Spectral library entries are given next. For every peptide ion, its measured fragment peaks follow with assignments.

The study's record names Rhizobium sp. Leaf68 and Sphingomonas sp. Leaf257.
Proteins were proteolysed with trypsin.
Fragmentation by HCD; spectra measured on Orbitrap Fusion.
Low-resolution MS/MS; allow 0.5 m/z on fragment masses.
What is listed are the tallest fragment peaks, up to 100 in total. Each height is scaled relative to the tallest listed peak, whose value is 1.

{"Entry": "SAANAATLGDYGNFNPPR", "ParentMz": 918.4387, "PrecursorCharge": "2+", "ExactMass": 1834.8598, "x": [131.1, 158.0, 159.1, 175.0, 185.1, 186.1, 212.1, 226.1, 230.1, 240.0, 255.1, 256.1, 257.2, 272.1, 283.1, 299.2, 301.2, 309.1, 311.1, 326.2, 327.2, 328.1, 335.1, 337.2, 340.2, 344.2, 351.1, 352.2, 353.0, 354.2, 369.2, 370.2, 372.2, 380.1, 381.1, 382.2, 384.1, 394.2, 397.2, 398.1, 399.2, 412.3, 415.2, 416.2, 423.2, 424.2, 426.4, 440.2, 441.2, 451.1, 452.2, 453.3, 454.1, 466.3, 468.2, 469.2, 470.2, 480.2, 481.2, 483.3, 484.3, 486.3, 498.2, 507.4, 524.3, 525.2, 534.2, 542.2, 551.2, 552.2, 553.2, 569.2, 570.3, 587.3, 593.4, 594.3, 611.3, 630.3, 637.3, 647.2, 655.3, 664.3, 665.3, 682.5, 683.5, 700.3, 701.3, 702.5, 744.4, 795.7, 801.5, 802.4, 830.5, 910.2, 964.5, 965.4, 1079.5, 1080.5, 1136.5, 1137.5], "y": [0.106, 0.056, 0.180, 0.173, 0.065, 0.179, 0.071, 0.043, 0.133, 0.039, 0.055, 0.060, 0.155, 0.139, 0.086, 0.079, 0.050, 0.154, 0.071, 0.099, 0.141, 0.091, 0.048, 0.041, 0.077, 0.095, 0.070, 0.178, 0.045, 0.052, 1.000, 0.369, 0.039, 0.155, 0.041, 0.071, 0.043, 0.046, 0.181, 0.376, 0.103, 0.058, 0.304, 0.065, 0.134, 0.075, 0.047, 0.040, 0.151, 0.142, 0.048, 0.082, 0.047, 0.041, 0.114, 0.223, 0.058, 0.052, 0.094, 0.262, 0.066, 0.075, 0.065, 0.047, 0.047, 0.059, 0.091, 0.044, 0.091, 0.245, 0.073, 0.101, 0.140, 0.099, 0.039, 0.062, 0.090, 0.122, 0.055, 0.044, 0.043, 0.043, 0.144, 0.115, 0.072, 0.044, 0.044, 0.049, 0.106, 0.047, 0.293, 0.139, 0.039, 0.054, 0.236, 0.163, 0.105, 0.062, 0.203, 0.186], "assignment": ["a2+", "y1-NH3+", "b2+", "y1+", "", "", "b3-H2O+", "", "b3+", "", "y2-NH3+", "", "", "y2+", "", "", "", "", "", "b4-H2O+", "b4-NH3+", "", "", "", "", "b4+", "", "y3-NH3+", "y3-NH3+ isotope", "", "y3+", "", "", "", "", "", "", "", "b5-H2O+", "b5-NH3+", "b5-NH3+ isotope", "", "b5+", "b5+ isotope", "", "", "", "", "", "", "", "", "", "y4-NH3+", "b6-H2O+", "b6-NH3+", "b6-NH3+ isotope", "", "", "y4+", "y4+ isotope", "b6+", "", "", "", "", "", "", "", "", "", "b7-H2O+", "b7-NH3+", "b7+", "", "", "", "y5+", "", "", "", "", "", "", "", "b8+", "", "", "y6+", "", "y7+", "y7+ isotope", "", "", "y8+", "y8+ isotope", "y9+", "y9+ isotope", "y10+", ""]}
Est. probability: 0.99

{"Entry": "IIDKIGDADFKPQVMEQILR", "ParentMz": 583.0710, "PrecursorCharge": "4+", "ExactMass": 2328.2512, "x": [120.1, 129.1, 130.1, 157.1, 175.2, 185.1, 199.2, 200.2, 209.1, 226.1, 227.2, 244.1, 261.2, 270.1, 276.1, 288.2, 297.2, 325.2, 339.2, 342.1, 357.2, 359.1, 401.3, 414.1, 417.2, 452.2, 453.3, 454.3, 470.4, 471.2, 472.2, 478.2, 488.3, 506.2, 512.4, 516.5, 529.3, 530.4, 546.3, 547.3, 548.8, 557.5, 600.1, 608.8, 610.0, 613.1, 617.4, 618.3, 619.3, 621.2, 622.0, 642.3, 644.1, 644.8, 657.7, 658.4, 659.3, 663.6, 676.7, 683.5, 684.5, 685.7, 686.8, 695.2, 696.1, 700.5, 702.0, 713.3, 714.7, 715.5, 716.5, 717.5, 721.7, 733.7, 739.7, 747.5, 748.5, 752.2, 753.1, 757.6, 771.2, 788.2, 789.3, 790.3, 822.8, 845.6, 865.6, 874.2, 875.0, 887.4, 888.5, 889.5, 930.8, 931.5, 937.2, 941.5, 1016.6, 1032.7, 1113.6, 1114.7], "y": [0.100, 0.690, 0.056, 0.130, 0.158, 0.070, 0.564, 0.073, 0.060, 0.422, 0.193, 0.282, 0.048, 0.047, 0.091, 0.101, 0.063, 0.083, 0.104, 0.059, 0.242, 0.057, 0.087, 0.046, 0.054, 0.065, 0.075, 0.049, 0.166, 0.061, 0.089, 0.055, 0.047, 0.104, 0.055, 0.114, 0.249, 0.066, 0.081, 0.049, 0.053, 0.407, 0.116, 0.081, 0.052, 0.051, 0.174, 0.076, 0.059, 0.106, 0.141, 0.048, 0.083, 0.106, 0.089, 0.307, 0.099, 0.308, 0.058, 0.123, 0.055, 0.053, 0.048, 0.296, 0.214, 0.070, 0.433, 0.058, 0.046, 0.210, 0.160, 0.075, 0.068, 0.079, 0.311, 0.045, 0.055, 0.068, 0.075, 0.087, 0.078, 0.270, 0.237, 0.096, 0.058, 0.098, 0.081, 1.000, 0.227, 0.087, 0.176, 0.055, 0.582, 0.145, 0.132, 0.047, 0.055, 0.048, 0.431, 0.224], "assignment": ["immonium F", "", "", "y1-H2O+", "y1+", "", "a2+", "", "", "", "", "", "", "", "", "y2+", "", "", "", "b3+", "", "", "y3+", "", "", "", "b4-NH3+", "", "b4+", "", "", "", "", "", "", "", "y4+", "y4+ isotope", "", "", "", "y9++", "", "b11++", "", "", "", "", "", "", "", "", "", "", "", "y5+", "y5+ isotope", "y17+++", "", "", "", "", "", "y11++", "", "", "y18+++", "", "", "", "", "", "", "", "y19+++", "", "", "", "", "", "", "y13++", "", "", "", "y14++", "", "y15++", "", "", "y7+", "y7+ isotope", "y16++", "", "", "b9+", "y8+", "", "y9+", "y9+ isotope"]}
Est. probability: 0.99